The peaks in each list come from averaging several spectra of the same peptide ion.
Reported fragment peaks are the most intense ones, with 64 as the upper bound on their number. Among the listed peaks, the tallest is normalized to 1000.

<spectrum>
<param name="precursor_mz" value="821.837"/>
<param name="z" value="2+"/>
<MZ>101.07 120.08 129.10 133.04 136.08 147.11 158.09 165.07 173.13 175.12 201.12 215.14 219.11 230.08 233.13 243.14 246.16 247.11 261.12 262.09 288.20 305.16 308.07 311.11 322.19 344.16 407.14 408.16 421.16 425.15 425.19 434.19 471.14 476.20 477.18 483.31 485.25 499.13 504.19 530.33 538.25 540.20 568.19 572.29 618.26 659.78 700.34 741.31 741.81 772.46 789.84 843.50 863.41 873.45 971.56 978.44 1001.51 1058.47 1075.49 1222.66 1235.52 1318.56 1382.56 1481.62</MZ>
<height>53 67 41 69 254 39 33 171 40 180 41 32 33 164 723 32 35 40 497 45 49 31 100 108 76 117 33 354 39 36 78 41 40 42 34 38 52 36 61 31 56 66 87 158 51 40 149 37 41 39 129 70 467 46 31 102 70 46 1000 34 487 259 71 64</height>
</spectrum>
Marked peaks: y1+ (175.12), y2+ (322.19), y3+ (485.25), y4+ (572.29), y5+ (700.34), y6+ (863.41), y7+ (978.44), y8+ (1075.49), y8++ (538.25), y9+ (1235.52), y9++ (618.26), y10+ (1382.56), b2+ (261.12), b3+ (408.16), b4+ (568.19), y1-NH3+ (158.09), y2-NH3+ (305.16), y8-NH3+ (1058.47), y10-CH4SO+ (1318.56), y11-CH4SO+ (1481.62), b3-CH4SO+ (344.16), b4-CH4SO+ (504.19), a2+ (233.13), a4+ (540.20), parent-CH4SO++ (789.84), internal-M[Oxidation]C[Carbamidomethyl] (308.07), internal-YM[Oxidation] (311.11), internal-YM[Oxidation]C[Carbamidomethyl] (471.14), imm Q (101.07), imm F (120.08), imm C(cam) (133.04), imm Y (136.08)
Candidate: PYM[Oxidation]C[Carbamidomethyl]PDYQSYFR
Confidence: 99%
Formula: C74H99N17O22S2 | Explained intensity: 79% | Cleavages seen: 10 of 11 | Protein match: Keratin, type I cuticular Ha5 (KRT35, Q92764) | Species: Homo sapiens | Stretches of unproven order: P1-Y2

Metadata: The sample was prepared from Homo sapiens. Precursor fragmentation: HCD.